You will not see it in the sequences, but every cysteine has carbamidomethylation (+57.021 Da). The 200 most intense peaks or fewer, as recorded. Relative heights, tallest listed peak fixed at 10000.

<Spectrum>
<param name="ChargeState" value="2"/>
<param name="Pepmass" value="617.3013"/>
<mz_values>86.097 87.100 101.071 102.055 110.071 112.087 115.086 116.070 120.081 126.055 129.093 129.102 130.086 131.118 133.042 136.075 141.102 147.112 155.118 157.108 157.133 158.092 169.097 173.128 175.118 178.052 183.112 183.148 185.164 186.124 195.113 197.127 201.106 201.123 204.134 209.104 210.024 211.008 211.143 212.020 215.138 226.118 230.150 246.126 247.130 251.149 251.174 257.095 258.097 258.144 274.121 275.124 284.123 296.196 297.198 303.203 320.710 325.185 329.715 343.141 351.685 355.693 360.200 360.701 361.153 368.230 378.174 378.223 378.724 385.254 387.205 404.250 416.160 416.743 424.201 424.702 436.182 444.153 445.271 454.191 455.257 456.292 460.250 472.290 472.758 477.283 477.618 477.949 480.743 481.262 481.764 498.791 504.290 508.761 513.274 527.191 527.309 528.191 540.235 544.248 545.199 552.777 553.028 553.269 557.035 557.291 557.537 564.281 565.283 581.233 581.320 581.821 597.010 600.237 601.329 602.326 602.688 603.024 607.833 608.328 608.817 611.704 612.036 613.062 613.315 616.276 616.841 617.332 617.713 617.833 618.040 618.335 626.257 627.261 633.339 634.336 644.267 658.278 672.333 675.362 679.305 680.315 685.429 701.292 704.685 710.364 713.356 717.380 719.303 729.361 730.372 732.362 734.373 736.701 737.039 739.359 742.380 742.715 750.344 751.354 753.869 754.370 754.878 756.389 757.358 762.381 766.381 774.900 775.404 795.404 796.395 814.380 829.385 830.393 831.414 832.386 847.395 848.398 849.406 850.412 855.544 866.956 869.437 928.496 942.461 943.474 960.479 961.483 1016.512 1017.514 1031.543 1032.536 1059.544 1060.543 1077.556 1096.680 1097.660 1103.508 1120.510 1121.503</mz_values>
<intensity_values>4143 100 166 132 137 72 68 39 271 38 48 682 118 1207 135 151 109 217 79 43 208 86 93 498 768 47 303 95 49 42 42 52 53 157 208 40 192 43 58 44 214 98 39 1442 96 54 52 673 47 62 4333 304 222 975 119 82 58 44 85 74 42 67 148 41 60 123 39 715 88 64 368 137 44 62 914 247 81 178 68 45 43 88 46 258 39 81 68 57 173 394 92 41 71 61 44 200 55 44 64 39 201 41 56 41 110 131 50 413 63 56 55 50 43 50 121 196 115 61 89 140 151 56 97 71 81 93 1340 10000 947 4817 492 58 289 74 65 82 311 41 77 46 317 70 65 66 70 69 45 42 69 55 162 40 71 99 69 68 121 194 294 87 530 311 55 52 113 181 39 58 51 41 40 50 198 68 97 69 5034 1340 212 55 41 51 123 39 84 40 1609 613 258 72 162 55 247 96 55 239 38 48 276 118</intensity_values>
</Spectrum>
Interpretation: ICLPADCTVGK - 0.99
Matched intensity: 44%
Backbone bonds with an ion: 10 of 10
From protein: MAX gene-associated protein (Mga, A2AWL7)
Position in protein: 64-74
Taxon: Mus musculus
Observed mass: 1232.588 Da
Annotated peaks: imm. L/I at 86.097, imm. L/I isotope at 87.100, y1-H2O at 129.102, y1-NH3 at 130.086, imm. C(cam) at 133.042, internal-PA-CO at 141.102, y1 at 147.112, internal-PA at 169.097, internal-TV-CO at 173.128, internal-TV-H2O at 183.112, internal-LP-CO at 183.148, y2-H2O at 186.124, internal-TV at 201.123, y2 at 204.134, internal-LP at 211.143, a2 at 246.126, a2 isotope at 247.130, internal-TVG at 258.144, b2 at 274.121, b2 isotope at 275.124, internal-PAD at 284.123, y3 at 303.203, internal-CTV-H2O at 343.141, internal-CTV at 361.153, b3 at 387.205, y4 at 404.250, y8 2+ at 424.201, y8 2+ isotope at 424.702, internal-PADC at 444.153, y9 2+ at 480.743, internal-PADCT at 545.199, y5 at 564.281, y5 isotope at 565.283, internal-PADCTV at 644.267, y6 at 679.305, y6 isotope at 680.315, y7 at 750.344, y7 isotope at 751.354, y8-H2O at 829.385, y8-H2O isotope at 830.393, y8 at 847.395, y8 isotope at 848.398, y8 2nd isotope at 849.406, y8 3rd isotope at 850.412, y9-H2O at 942.461, y9-H2O isotope at 943.474, y9 at 960.479, y9 isotope at 961.483, y10 at 1120.510, y10 isotope at 1121.503

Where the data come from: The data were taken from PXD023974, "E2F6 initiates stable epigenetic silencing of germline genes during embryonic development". In terms of species, the sample is from Mus musculus. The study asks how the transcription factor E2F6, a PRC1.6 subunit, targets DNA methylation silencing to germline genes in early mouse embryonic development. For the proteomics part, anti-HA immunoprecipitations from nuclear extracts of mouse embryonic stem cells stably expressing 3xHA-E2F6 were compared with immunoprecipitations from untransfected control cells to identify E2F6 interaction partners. Recorded for this sample: strain: E14TG2a embryonic stem cells; material: nuclear extract; genotype: 3xHA-E2F6 expressing; treatment: anti-HA immunoprecipitation. These spectra were measured on Q Exactive Plus.